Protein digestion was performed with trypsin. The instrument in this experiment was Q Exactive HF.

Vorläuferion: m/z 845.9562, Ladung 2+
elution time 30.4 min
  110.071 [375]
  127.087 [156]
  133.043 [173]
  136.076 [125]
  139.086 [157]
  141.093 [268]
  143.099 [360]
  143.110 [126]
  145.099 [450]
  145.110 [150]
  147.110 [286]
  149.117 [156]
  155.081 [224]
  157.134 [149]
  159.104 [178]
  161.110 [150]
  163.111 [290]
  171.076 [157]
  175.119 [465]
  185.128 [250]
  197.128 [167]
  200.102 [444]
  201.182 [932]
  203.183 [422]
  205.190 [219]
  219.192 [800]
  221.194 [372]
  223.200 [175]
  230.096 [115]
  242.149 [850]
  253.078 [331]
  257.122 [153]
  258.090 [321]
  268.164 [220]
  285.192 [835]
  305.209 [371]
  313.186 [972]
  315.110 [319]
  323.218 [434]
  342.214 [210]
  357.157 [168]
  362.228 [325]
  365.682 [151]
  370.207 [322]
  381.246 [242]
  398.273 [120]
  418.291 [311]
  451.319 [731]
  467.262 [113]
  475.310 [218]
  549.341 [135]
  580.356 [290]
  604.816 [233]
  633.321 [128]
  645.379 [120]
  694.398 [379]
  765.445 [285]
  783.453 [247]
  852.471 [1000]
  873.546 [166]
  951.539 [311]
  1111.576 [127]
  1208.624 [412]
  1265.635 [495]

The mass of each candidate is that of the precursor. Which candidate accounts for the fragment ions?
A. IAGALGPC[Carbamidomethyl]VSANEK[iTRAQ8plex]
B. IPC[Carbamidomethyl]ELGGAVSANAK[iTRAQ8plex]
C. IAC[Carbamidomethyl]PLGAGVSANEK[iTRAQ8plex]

Best fit: A
Matched b and y ions per candidate: 12 for A, 1 for B and 8 for C.

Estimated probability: 0.99
Fragment assignments: Imm-C(cam) (133.043); a2 (157.134); b2 (185.128); internal AGA (200.102); b3 (242.149); internal LGP (268.164); a4 (285.192); b4 (313.186); internal GPC[Carbamidomethyl] (315.110); internal PC[Carbamidomethyl]V (357.157); y1 (451.319); y8(2+) (604.816); y9(2+) (633.321); y3 (694.398); y4 (765.445); y5 (852.471); y6 (951.539); y8 (1208.624); y9 (1265.635)